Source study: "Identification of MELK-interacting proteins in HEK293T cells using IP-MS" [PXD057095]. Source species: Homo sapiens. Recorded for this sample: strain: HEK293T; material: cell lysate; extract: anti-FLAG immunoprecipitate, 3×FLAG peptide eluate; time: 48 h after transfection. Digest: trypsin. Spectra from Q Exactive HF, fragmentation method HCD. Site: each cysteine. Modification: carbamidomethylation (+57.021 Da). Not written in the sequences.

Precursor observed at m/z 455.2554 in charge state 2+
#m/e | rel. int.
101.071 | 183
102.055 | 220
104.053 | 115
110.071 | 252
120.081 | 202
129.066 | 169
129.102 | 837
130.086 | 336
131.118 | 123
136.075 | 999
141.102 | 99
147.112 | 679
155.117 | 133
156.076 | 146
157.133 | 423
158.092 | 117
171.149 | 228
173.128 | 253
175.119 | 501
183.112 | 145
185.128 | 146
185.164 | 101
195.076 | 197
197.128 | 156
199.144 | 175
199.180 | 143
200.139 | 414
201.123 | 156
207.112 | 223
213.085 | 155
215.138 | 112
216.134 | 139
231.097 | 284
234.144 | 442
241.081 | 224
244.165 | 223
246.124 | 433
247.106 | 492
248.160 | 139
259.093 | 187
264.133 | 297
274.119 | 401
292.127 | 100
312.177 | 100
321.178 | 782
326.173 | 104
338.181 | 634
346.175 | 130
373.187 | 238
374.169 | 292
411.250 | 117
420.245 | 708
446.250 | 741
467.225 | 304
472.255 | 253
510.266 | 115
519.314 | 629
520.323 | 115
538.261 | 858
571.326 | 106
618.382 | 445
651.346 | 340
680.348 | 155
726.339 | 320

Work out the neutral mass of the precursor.
The m/z less the proton mass (1.00728), all multiplied by 2, is 908.496 Da.

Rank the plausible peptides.
#1 QYVVVSSK (99%)

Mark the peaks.
a1 at 101.07, y1-H2O at 129.10, y1-NH3 at 130.09, Y immonium at 136.08, y1 at 147.11, VV-CO internal at 171.15, VV internal at 199.14, y2-H2O at 216.13, y2 at 234.14, a2 at 264.13, b2-H2O at 274.12, b2 at 292.13, y3 at 321.18, b3-H2O at 373.19, b3-NH3 at 374.17, y4 at 420.25, p-H2O++ at 446.25, b4-H2O at 472.26, y5 at 519.31, b5-H2O at 571.33, y6 at 618.38

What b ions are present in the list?
b2.

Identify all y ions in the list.
y1, y2, y3, y4, y5 and y6.